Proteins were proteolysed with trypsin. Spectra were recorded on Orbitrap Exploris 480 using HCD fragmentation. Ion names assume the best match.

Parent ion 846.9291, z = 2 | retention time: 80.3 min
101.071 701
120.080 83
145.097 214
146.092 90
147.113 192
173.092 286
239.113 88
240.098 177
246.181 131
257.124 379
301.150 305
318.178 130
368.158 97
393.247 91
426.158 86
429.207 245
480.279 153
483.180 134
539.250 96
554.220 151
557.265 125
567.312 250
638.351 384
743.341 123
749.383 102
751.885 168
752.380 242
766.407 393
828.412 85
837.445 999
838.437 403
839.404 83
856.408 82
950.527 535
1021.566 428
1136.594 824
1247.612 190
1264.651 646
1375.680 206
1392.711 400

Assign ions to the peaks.
147.11 (y1) | 246.18 (y2) | 393.25 (y3) | 480.28 (y4) | 567.31 (y5) | 638.35 (y6) | 766.41 (y7) | 837.45 (y8) | 950.53 (y9) | 1021.57 (y10) | 1136.59 (y11) | 1264.65 (y12) | 1392.71 (y13) | 173.09 (b2) | 301.15 (b3) | 429.21 (b4) | 557.27 (b5) | 856.41 (b8) | 749.38 (y7-NH3) | 1375.68 (y13-NH3) | 751.89 (y14-H2O++) | 752.38 (y14-NH3++) | 539.25 (b5-H2O) | 145.10 (a2) | 257.12 (internal-QQ) | 101.07 (imm Q) | 120.08 (imm F)

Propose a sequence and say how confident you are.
{"TAQQQDALAQASSFVK": "99%"}

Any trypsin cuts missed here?
Zero.